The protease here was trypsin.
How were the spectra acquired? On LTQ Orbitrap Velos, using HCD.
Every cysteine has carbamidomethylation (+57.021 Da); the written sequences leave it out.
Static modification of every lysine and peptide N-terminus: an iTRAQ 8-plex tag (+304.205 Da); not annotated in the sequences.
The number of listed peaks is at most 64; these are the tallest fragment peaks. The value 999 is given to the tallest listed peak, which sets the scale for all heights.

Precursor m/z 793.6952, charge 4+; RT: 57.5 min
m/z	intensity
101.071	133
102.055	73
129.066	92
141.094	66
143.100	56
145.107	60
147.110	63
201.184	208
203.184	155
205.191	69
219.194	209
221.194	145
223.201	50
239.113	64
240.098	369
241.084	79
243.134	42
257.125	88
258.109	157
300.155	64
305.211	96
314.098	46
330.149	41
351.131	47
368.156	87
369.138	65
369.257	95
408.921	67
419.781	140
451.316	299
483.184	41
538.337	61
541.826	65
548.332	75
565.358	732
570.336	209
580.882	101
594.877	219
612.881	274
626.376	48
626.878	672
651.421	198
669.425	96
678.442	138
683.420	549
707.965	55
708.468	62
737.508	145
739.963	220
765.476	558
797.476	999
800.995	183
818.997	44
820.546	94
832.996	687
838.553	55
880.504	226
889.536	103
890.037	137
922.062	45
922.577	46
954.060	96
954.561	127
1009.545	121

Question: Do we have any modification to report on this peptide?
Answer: Yes, this peptide carries oxidation on M4.

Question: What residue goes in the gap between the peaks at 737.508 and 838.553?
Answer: Gap of 101.045 observed, consistent with residue mass 101.048 for threonine (T).

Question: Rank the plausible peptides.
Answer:
  KTPM[Oxidation]GIILDALEQQEDSINK (0.99)

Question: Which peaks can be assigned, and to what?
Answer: y1 (451.32); y2 (565.36); y3 (678.44); y4 (765.48); y5 (880.50); y6 (1009.55); b1 (737.51); b1 2+ (369.26); b2 (838.55); b2 2+ (419.78); b4 2+ (541.83); b5 2+ (570.34); b6 2+ (626.88); b7 2+ (683.42); b8 2+ (739.96); b9 2+ (797.48); b10 2+ (833.00); b11 2+ (889.54); b12 2+ (954.06); y2-NH3 (548.33); b2-H2O (820.55); int EQ-H2O (240.10); int LE (243.13); int QQ (257.13); int EQ (258.11); int LDA (300.16); immonium Q (101.07); immonium E (102.06); intact tag (305.21); b11 2+ M+1 (890.04); b12 2+ M+1 (954.56)

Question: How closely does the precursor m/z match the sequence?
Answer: Taking 793.6979 as the calculated m/z, the error equals -3.4 ppm.

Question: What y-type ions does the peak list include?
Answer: y1, y2, y3, y4, y5 and y6.

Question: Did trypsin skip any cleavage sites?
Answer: 1; cleavage was missed after K1.